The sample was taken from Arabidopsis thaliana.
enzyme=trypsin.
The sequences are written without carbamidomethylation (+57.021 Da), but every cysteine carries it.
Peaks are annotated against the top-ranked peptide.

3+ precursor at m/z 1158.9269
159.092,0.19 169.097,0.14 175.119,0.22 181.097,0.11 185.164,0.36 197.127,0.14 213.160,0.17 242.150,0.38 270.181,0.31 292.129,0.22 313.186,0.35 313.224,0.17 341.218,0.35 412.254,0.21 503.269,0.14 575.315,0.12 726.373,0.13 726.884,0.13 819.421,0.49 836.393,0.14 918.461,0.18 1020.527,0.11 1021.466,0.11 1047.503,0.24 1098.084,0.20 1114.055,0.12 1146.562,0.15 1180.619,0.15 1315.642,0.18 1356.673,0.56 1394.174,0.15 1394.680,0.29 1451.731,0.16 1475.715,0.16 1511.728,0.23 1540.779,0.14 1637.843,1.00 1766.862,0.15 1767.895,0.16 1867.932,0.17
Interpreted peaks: 503.269: y4 | 918.461: y7 +VCR | 1047.503: y8 +E | 1146.562: y9 +V | 1356.673: y11 +E[Dehydrated]V | 1540.779: y13 +AL | 1637.843: y14 +P | 819.421: y14 2+ | 1766.862: y15 +E | 1867.932: y16 +T | 1394.174: y25 2+ | 1475.715: y26 2+ +Y | 213.160: b2 +VI | 270.181: b3 +G | 341.218: b4 +A | 1451.731: y12-H2O | 726.373: y12-H2O 2+ | 185.164: a2 | 313.224: a4 | 169.097: PA internal | 242.150: IGA internal | 292.129: AYG internal | 313.186: GALA internal | 159.092: Imm-W | 1394.680: y25 2+ iso1
Peptide call: VIGALAYGTGYGALNWTEPALE[Dehydrated]VVEVCRPCVK
Certainty: uncertain
Other contenders: none found
Precursor neutral mass: 3473.759 Da